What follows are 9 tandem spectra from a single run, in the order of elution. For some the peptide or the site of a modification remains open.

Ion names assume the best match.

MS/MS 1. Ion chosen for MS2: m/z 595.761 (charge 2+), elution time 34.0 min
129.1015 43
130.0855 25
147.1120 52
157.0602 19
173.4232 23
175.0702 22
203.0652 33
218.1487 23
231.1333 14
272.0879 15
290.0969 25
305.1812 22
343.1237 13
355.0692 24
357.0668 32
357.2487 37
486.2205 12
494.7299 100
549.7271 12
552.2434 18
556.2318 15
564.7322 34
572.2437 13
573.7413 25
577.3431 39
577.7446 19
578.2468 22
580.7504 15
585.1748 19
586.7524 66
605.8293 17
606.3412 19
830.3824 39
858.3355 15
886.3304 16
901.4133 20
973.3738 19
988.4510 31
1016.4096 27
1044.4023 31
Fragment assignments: 147.11 [y1 +K], 218.15 [y2 +A], 305.18 [y3 +S], 606.34 [y6 +TSI], 830.38 [y8 +SD[+21.9819]], 901.41 [y9 +A], 988.45 [y10 +S], 494.73 [y10++], 552.24 [y11++ +D], 203.07 [b2 +SD], 290.10 [b3 +S], 585.17 [b6 +ASD[+21.9819]], 886.33 [b9 +TSI], 973.37 [b10 +S], 1044.40 [b11 +A], 129.10 [y1-H2O], 130.09 [y1-NH3], 486.22 [y10-NH3++], 272.09 [b3-H2O], 343.12 [b4-H2O], 175.07 [a2], 858.34 [a9], 1016.41 [a11], 586.75 [parent-H2O++]
Call: SDSASDTSISAK, carrying a sodium ion in place of a proton (+21.982 Da) at an undetermined site
Confidence: high

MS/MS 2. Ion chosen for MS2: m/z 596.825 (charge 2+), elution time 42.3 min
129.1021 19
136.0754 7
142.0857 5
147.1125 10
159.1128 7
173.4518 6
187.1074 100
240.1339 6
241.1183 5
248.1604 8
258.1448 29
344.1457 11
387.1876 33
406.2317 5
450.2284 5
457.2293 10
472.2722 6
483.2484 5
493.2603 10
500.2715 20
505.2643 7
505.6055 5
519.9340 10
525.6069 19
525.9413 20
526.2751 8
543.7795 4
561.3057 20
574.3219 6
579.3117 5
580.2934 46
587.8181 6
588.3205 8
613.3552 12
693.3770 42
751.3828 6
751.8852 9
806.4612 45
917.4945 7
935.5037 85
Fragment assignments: 147.11 [y1 +K], 248.16 [y2 +T], 406.23 [y4 +SA], 493.26 [y5 +S], 580.29 [y6 +S], 693.38 [y7 +I], 806.46 [y8 +L], 935.50 [y9 +E], 561.31 [y10++ +K[+58.0055]], 258.14 [b2 +AK[+58.0055]], 387.19 [b3 +E], 500.27 [b4 +L], 613.36 [b5 +I], 129.10 [y1-H2O], 917.49 [y9-H2O], 240.13 [b2-H2O], 241.12 [b2-NH3], 483.25 [b4-NH3], 587.82 [parent-H2O++], 588.32 [parent-H2O++ isotope]
Call: AK[+58.0055]ELISSSATK
Confidence: moderate

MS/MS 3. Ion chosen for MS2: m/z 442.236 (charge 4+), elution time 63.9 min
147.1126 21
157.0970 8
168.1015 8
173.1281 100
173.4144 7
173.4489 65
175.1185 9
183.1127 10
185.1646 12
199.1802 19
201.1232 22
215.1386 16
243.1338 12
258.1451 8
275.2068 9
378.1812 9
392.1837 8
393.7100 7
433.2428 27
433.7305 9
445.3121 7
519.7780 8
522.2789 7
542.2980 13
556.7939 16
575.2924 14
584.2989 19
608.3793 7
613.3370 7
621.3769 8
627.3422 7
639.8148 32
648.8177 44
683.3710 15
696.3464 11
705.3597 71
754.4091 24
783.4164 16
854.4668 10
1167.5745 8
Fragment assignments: 147.11 [y1 +K], 275.21 [y2 +K], 445.31 [y4 +GI], 608.38 [y5 +Y], 519.78 [y8++ +DK[+58.0055]E], 1167.57 [y9 +E], 584.30 [y9++], 648.82 [y10++ +E], 705.36 [y11++ +I], 783.42 [y13++ +GV], 201.12 [b2 +TV], 258.15 [b3 +G], 575.29 [y9-H2O++], 639.81 [y10-H2O++], 696.35 [y11-H2O++], 183.11 [b2-H2O], 173.13 [a2], 157.10 [int(VG)], 215.14 [int(IE-CO)], 243.13 [int(IE)]
Call: TVGVIEEDK[+58.0055]EYGIKK
Confidence: moderate

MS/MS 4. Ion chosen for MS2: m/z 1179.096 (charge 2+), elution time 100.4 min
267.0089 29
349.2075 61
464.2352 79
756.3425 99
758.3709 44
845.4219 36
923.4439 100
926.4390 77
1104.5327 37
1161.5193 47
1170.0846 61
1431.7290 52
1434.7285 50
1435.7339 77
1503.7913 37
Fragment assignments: 349.21 [y3 +TTK], 464.24 [y4 +N[+0.9840]], 756.34 [y6 +YE], 926.44 [y8 +AV], 1434.73 [y13], 923.44 [b9], 1431.73 [b14], 1170.08 [parent-H2O++], 1435.73 [y13 isotope]
Call: YGLGSKDTTPAQIVAVYEN[+0.9840]TTK
Confidence: low

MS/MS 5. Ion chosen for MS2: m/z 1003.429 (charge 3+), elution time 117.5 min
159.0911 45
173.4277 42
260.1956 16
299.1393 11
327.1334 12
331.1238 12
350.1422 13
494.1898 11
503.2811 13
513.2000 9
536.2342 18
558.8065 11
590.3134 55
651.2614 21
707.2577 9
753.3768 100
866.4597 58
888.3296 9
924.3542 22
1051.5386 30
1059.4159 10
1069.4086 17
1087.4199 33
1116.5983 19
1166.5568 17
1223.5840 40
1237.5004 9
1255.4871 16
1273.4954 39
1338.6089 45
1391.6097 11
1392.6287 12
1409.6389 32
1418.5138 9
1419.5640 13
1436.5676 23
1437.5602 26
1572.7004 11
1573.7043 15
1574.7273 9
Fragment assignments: 260.20 [y2 +IK], 503.28 [y4 +NE], 590.31 [y5 +S], 753.38 [y6 +Y], 866.46 [y7 +I], 1051.54 [y9 +GQ], 1166.56 [y10 +D], 1223.58 [y11 +G], 1338.61 [y12 +D], 1409.64 [y13 +A], 1572.70 [y14 +Y], 536.23 [b4], 651.26 [b5 +D], 924.35 [b8 +GSE], 1087.42 [b9 +Y], 1273.50 [b10 +W], 1436.57 [b11 +Y], 1392.63 [y13-NH3], 1069.41 [b9-H2O], 1255.49 [b10-H2O], 1059.42 [a9], 299.14 [int(YY-CO)], 327.13 [int(YY)], 331.12 [int(SNE)], 494.19 [int(YSNE)], 513.20 [int(YYAD)], 159.09 [immonium W], 1437.56 [b11 isotope], 1573.70 [y14 isotope]
Call: S[+27.9949]KYEDGSEYWYYADGDGQIYSNEIK
Confidence: low
Next best: [+27.9949]-SKYEDGSEYWYYADGDGQIYSNEIK - low

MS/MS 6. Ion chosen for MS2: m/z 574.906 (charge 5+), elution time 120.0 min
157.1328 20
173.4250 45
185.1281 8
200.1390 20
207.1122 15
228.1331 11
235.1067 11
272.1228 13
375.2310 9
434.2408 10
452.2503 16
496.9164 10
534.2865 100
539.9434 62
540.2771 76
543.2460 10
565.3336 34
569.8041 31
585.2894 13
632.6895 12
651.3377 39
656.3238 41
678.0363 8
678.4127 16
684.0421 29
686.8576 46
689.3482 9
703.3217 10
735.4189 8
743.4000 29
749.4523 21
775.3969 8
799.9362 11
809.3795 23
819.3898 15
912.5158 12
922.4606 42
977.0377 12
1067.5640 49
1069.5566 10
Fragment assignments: 1067.56 [y9], 534.29 [y9++], 569.80 [y10++ +A], 651.34 [y11++ +Y], 686.86 [y12++ +A], 743.40 [y13++ +I], 799.94 [y14++ +I], 632.69 [y17+++ +PSL], 977.04 [y18++ +G], 684.04 [y19+++ +P], 185.13 [b2 +AI], 585.29 [b6], 656.32 [b7 +A], 819.39 [b8 +Y], 157.13 [a2], 200.14 [int(IN-CO)], 207.11 [int(AY-CO)], 228.13 [int(IN)], 235.11 [int(AY)], 272.12 [int(AEA)], 452.25 [int(PGPSL)], 565.33 [int(PGPSLI)]
Call: AIAEAEAYPGPSLIIAYAPC[+58.0055]INHGIKK isolated at M+2
Confidence: high

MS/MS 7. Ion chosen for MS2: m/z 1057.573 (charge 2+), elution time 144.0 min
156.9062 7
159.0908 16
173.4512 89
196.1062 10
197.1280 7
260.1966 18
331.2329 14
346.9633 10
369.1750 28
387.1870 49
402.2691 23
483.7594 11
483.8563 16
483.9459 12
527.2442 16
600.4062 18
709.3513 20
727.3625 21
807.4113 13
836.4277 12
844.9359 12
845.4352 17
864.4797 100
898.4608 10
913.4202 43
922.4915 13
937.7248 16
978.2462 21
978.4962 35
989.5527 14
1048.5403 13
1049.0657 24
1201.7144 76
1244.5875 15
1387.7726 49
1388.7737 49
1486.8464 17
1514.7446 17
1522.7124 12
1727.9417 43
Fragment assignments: 260.20 [y2 +LK], 331.23 [y3 +A], 402.27 [y4 +A], 600.41 [y6 +VV], 1201.71 [y11], 1387.77 [y13 +GE], 1486.85 [y14 +V], 1727.94 [y17 +PGS], 864.48 [y17++], 387.19 [b3 +[+27.9949]-TKE], 727.36 [b7], 913.42 [b9 +GE], 1514.74 [b14], 807.41 [b15++ +V], 369.18 [b3-H2O], 709.35 [b7-H2O], 1049.07 [parent-NH3++], 527.24 [int(PGSVGE)], 1388.77 [y13 isotope]
Call: [+27.9949]-TKEPGSVGEPLYLDVVAALK
Confidence: very low
Next best: T[+27.9949]KEPGSVGEPLYLDVVAALK - very low

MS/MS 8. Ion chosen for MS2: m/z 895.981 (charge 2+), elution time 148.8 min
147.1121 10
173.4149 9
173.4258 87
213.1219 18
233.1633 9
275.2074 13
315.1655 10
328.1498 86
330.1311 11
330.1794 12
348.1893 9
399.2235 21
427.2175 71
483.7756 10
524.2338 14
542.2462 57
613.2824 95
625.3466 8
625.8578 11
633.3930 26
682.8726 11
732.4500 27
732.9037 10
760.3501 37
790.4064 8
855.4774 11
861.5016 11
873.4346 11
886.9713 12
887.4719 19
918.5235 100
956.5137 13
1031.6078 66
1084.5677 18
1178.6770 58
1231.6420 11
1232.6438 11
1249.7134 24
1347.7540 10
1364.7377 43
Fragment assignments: 147.11 [y1 +K], 275.21 [y2 +K], 633.39 [y6], 861.50 [y8 +EV], 918.52 [y9 +G], 1031.61 [y10 +L], 1178.68 [y11 +F], 1249.71 [y12 +A], 1364.74 [y13 +D], 682.87 [y13++], 213.12 [b2 +[+27.9949]-LA], 328.15 [b3 +D], 427.22 [b4 +V], 542.25 [b5 +D], 613.28 [b6 +A], 760.35 [b7 +F], 873.43 [b8 +L], 524.23 [b5-H2O], 399.22 [a4], 886.97 [parent-H2O++], 887.47 [parent-NH3++], 330.13 [int(DVD)]
Call: [+27.9949]-LADVDAFLGEVGTTVKK
Confidence: high

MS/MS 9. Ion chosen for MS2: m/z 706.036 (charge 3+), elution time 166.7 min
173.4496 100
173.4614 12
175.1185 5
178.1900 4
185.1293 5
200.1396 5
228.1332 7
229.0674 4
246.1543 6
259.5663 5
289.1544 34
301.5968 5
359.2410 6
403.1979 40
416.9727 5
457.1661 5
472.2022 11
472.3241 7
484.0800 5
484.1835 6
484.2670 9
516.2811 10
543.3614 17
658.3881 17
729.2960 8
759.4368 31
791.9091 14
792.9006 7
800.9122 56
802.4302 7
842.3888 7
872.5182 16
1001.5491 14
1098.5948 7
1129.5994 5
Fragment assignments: 175.12 [y1 +R], 246.15 [y2 +A], 359.24 [y3 +I], 472.32 [y4 +L], 543.36 [y5 +A], 658.39 [y6 +D], 759.44 [y7 +T], 872.52 [y8 +L], 800.91 [y15++], 289.15 [b2 +[+27.9949]-FI], 403.20 [b3 +N], 516.28 [b4 +L], 791.91 [y15-H2O++], 185.13 [int(AL)], 200.14 [int(IN-CO)], 228.13 [int(IN)], 472.20 [int(PGTTD)]
Call: [+27.9949]-FINLPGTTDQELTDALIAR
Confidence: high

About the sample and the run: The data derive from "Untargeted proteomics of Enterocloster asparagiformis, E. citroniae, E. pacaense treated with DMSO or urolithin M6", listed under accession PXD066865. Conditions of this sample: material: cell lysate; treatment: vehicle (DMSO); time: 4 h. Enzyme used for proteolysis: trypsin. Which instrument? Orbitrap Fusion.